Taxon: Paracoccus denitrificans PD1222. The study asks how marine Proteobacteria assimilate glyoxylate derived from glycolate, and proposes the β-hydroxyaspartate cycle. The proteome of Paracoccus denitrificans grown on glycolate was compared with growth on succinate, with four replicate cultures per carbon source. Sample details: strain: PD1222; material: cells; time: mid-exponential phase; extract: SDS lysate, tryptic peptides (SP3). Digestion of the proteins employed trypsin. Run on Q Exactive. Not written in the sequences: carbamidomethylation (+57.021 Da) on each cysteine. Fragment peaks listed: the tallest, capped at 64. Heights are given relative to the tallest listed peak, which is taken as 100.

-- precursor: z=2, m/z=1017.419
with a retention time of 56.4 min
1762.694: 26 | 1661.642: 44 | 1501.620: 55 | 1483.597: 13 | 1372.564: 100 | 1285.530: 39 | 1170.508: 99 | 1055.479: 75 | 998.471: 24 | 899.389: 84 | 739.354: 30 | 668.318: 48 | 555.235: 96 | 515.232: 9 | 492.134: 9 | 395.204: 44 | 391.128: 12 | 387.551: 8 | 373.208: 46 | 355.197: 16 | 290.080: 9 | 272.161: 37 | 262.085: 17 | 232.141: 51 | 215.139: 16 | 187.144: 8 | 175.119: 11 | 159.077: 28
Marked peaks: y1 = 175.119, y2 = 232.141, y3 = 395.204, y4 = 555.235, y5 = 668.318, y6 = 739.354, y7 = 899.389, y9 = 1055.479, y10 = 1170.508, y11 = 1285.530, y12 = 1372.564, y13 = 1501.620, y14 = 1661.642, y15 = 1762.694, b2 = 159.077, b3 = 272.161, b4 = 373.208, y13-18 = 1483.597, b4-18 = 355.197, b5-18 = 515.232, LT-28 internal = 187.144, LT internal = 215.139, TC internal = 262.085, CE internal = 290.080, TCE internal = 391.128
Candidates, best first:
- SALTCESDDGVCALCYGR - 99%
PTMs: only the fixed ones
Calculated monoisotopic mass: 2032.8289 Da
Intensity explained: 96%
Cleavages seen: 15 of 17
Protein: DNA-directed RNA polymerase subunit beta' (rpoC, A1B017)
Taxon: Paracoccus denitrificans
Order not shown by the fragments: S1-A2, G10-V11